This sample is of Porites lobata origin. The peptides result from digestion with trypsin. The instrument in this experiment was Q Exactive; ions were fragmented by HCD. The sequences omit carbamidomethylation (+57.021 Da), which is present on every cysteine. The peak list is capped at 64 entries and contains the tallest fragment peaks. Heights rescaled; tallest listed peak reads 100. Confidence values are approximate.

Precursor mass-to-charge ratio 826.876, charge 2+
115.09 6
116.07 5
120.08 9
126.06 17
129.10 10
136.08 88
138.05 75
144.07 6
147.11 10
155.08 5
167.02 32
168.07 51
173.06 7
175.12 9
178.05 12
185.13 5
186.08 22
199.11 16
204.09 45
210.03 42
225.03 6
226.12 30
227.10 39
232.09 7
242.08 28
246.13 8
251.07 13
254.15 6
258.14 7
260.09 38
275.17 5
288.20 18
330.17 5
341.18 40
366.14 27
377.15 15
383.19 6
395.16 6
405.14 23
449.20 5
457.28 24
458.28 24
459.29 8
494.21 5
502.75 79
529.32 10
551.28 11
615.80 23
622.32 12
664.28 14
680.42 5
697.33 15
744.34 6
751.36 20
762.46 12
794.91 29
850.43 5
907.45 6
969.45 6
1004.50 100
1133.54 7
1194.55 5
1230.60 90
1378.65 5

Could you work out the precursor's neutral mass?
Neutral mass: 1651.737 Da; formula: (m/z − 1.00728) × 2.

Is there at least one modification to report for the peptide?
Yes. Mods: deamidation on N1.

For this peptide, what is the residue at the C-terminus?
The residue is arginine (R).

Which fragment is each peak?
175.12 is y(1) +R; 551.28 is y(5); 622.32 is y(6) +A; 751.36 is y(7) +E; 850.43 is y(8) +V; 907.45 is y(9) +G; 1004.50 is y(10) +P; 502.75 is y(10)++; 1133.54 is y(11) +E; 1230.60 is y(12) +P; 615.80 is y(12)++; 697.33 is y(13)++ +Y; 173.06 is b(2) +N[+0.9840]G; 260.09 is b(3) +S; 242.08 is b(3)-H2O; 405.14 is b(4)-H2O; 232.09 is a(3); 155.08 is internal PG; 199.11 is internal PE-CO; 227.10 is internal PE; 254.15 is internal PGV; 383.19 is internal EPGV; 136.08 is imm(Y)

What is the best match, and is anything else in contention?
N[+0.9840]GSYPEPGVEASTSTR
Confidence: 98%

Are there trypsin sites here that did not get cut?
No missed sites.